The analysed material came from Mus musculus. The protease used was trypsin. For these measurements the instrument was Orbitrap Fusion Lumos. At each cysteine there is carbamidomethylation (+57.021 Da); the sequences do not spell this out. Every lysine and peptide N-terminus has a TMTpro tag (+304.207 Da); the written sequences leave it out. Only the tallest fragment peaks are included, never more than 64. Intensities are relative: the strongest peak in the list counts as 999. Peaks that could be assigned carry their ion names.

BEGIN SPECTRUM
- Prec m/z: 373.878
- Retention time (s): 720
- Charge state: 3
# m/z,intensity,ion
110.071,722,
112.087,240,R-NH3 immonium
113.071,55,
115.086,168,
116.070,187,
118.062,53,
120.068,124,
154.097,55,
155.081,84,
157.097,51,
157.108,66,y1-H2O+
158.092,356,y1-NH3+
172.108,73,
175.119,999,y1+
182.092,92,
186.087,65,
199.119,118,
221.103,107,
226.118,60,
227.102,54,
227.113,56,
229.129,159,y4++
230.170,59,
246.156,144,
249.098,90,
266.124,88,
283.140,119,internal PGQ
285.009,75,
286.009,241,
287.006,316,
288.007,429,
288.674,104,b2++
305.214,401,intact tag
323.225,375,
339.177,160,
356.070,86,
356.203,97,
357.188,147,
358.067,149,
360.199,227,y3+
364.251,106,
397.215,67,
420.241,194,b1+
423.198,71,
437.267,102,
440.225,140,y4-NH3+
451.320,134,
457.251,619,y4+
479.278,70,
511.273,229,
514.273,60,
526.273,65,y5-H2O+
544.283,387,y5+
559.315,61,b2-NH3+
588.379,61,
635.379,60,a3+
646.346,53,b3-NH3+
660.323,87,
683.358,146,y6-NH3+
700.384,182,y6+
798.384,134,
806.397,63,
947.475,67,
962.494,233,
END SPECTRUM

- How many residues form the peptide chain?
  It contains 7 residues.

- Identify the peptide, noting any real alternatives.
  DRSPGQR 99%

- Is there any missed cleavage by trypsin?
  1 found, after R2.

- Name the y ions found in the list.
  y1, y3, y4, y5 and y6.

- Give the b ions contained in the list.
  b1 and b2.

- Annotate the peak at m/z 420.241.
  The peak at m/z 420.241 is the ion b1+, which here means the first residue (D), charge 1+.